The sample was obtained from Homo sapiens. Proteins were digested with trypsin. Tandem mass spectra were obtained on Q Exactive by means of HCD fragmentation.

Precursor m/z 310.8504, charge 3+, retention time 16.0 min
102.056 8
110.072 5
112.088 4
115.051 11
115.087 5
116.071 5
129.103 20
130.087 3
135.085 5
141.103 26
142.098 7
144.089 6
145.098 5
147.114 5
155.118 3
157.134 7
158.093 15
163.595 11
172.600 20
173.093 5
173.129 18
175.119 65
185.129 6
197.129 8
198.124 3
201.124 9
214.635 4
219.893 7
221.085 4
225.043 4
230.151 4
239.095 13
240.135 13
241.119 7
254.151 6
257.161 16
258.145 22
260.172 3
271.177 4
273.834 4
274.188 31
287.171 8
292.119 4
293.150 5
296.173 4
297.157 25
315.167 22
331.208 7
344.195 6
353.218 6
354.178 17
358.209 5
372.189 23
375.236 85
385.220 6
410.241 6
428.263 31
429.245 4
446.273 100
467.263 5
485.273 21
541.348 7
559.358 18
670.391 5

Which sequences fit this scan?
K[GG]ELATVR
Certainty: 99%

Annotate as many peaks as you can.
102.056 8 immonium E
110.072 5 unassigned
112.088 4 immonium R-NH3
115.051 11 unassigned
115.087 5 unassigned
116.071 5 unassigned
129.103 20 unassigned
130.087 3 unassigned
135.085 5 unassigned
141.103 26 unassigned
142.098 7 unassigned
144.089 6 unassigned
145.098 5 int AT-CO
147.114 5 unassigned
155.118 3 unassigned
157.134 7 int LA-CO
158.093 15 y1-NH3+
163.595 11 unassigned
172.600 20 unassigned
173.093 5 int AT
173.129 18 int TV-CO
175.119 65 y1+
185.129 6 int LA
197.129 8 unassigned
198.124 3 unassigned
201.124 9 int TV
214.635 4 y4-H2O++
219.893 7 unassigned
221.085 4 unassigned
225.043 4 unassigned
230.151 4 unassigned
239.095 13 unassigned
240.135 13 unassigned
241.119 7 unassigned
254.151 6 unassigned
257.161 16 y2-NH3+
258.145 22 unassigned
260.172 3 unassigned
271.177 4 y5-H2O++
273.834 4 unassigned
274.188 31 y2+
287.171 8 unassigned
292.119 4 unassigned
293.150 5 unassigned
296.173 4 unassigned
297.157 25 unassigned
315.167 22 unassigned
331.208 7 unassigned
344.195 6 a2+
353.218 6 unassigned
354.178 17 b2-H2O+
358.209 5 y3-NH3+
372.189 23 b2+
375.236 85 y3+
385.220 6 unassigned
410.241 6 unassigned
428.263 31 y4-H2O+
429.245 4 y4-NH3+
446.273 100 y4+
467.263 5 b3-H2O+
485.273 21 b3+
541.348 7 y5-H2O+
559.358 18 y5+
670.391 5 y6-H2O+

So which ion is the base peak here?
The signal at m/z 446.273 corresponds to y4+, namely the last 4 residues (ATVR), charge 1+.